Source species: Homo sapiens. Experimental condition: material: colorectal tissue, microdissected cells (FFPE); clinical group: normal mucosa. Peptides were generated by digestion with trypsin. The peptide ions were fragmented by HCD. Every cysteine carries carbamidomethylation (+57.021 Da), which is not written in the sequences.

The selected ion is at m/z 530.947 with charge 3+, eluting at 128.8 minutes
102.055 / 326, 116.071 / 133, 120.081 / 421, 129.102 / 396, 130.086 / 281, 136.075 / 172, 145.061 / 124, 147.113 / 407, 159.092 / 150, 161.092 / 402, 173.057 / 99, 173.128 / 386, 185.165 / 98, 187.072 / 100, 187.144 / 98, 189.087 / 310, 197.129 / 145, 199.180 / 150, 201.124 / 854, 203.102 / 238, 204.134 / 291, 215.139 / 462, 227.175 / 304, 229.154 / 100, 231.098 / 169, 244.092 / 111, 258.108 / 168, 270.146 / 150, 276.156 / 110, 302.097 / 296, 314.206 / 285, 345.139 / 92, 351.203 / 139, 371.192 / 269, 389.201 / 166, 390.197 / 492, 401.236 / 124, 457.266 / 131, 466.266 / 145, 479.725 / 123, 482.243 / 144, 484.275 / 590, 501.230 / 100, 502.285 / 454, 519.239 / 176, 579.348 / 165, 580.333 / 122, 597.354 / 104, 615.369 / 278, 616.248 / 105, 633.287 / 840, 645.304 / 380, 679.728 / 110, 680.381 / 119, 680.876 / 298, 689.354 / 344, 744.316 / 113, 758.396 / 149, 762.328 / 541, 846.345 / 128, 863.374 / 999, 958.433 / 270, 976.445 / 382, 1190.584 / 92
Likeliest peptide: TSSLLILTENENEK
Match confidence: secure
Modifications: none
Chemical formula: C67H115N17O27
Calculated mass: 1589.8148 Da
Cleavages seen: 11 of 13
Organism: Homo sapiens
Precursor neutral mass: 1589.819 Da
Order not shown by the fragments: T1-S2, S3-L4
Peak assignments:
m/z 102.055: immonium E
m/z 129.102: y1-H2O
m/z 130.086: y1-NH3
m/z 147.113: y1
m/z 161.092: a2
m/z 173.128: internal SL-CO
m/z 187.144: internal LT-CO
m/z 189.087: b2
m/z 197.129: internal LT-H2O
m/z 199.180: internal LL-CO
m/z 201.124: internal SL
m/z 203.102: internal TE-CO
m/z 215.139: internal LT
m/z 227.175: internal LL
m/z 231.098: internal TE
m/z 244.092: internal EN
m/z 258.108: b3-H2O
m/z 276.156: y2
m/z 314.206: internal SLL
m/z 345.139: internal TEN
m/z 371.192: b4-H2O
m/z 389.201: b4
m/z 390.197: y3
m/z 401.236: internal SSLL
m/z 457.266: internal ILTE
m/z 479.725: y8-H2O++
m/z 484.275: b5-H2O
m/z 501.230: y4-H2O
m/z 502.285: b5
m/z 519.239: y4
m/z 597.354: b6-H2O
m/z 615.369: b6
m/z 616.248: y5-NH3
m/z 633.287: y5
m/z 744.316: y6-H2O
m/z 762.328: y6
m/z 846.345: y7-NH3
m/z 863.374: y7
m/z 958.433: y8-H2O
m/z 976.445: y8